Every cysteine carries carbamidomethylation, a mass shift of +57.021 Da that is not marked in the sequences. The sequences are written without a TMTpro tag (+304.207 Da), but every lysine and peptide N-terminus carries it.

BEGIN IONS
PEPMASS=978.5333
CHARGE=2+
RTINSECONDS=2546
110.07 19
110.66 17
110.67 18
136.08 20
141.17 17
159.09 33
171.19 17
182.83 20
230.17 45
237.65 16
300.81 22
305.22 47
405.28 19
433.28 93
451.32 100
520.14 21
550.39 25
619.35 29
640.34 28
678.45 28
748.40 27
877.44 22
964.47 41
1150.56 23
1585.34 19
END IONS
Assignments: imm W (159.09) | cleaved tag (305.22) | a1 (405.28) | b1 (433.28) | y1 (451.32) | y2 (550.39) | b2 (619.35) | y3 (678.45) | b3 (748.40) | b4 (877.44) | b5 (964.47) | b6 (1150.56)
Best hit: QWEESWQQVK (99%)
Modified residues: only the fixed ones
Elemental formula: C77[13C]14H136N18[15N]4O25
Explained intensity: 64%
Bond coverage: 9 of 9
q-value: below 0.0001
From protein: Putative E3 ubiquitin-protein ligase UNKL (Unkl, Q5FWH2)
Location: 581-590
Protein's organism: Mus musculus
Precursor neutral mass: 1955.052 Da

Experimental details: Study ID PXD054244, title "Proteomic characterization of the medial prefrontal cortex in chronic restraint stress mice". Source species: Mus musculus. Conditions of this sample: material: medial prefrontal cortex. Enzyme: trypsin. Instrument of acquisition: Orbitrap Fusion Lumos.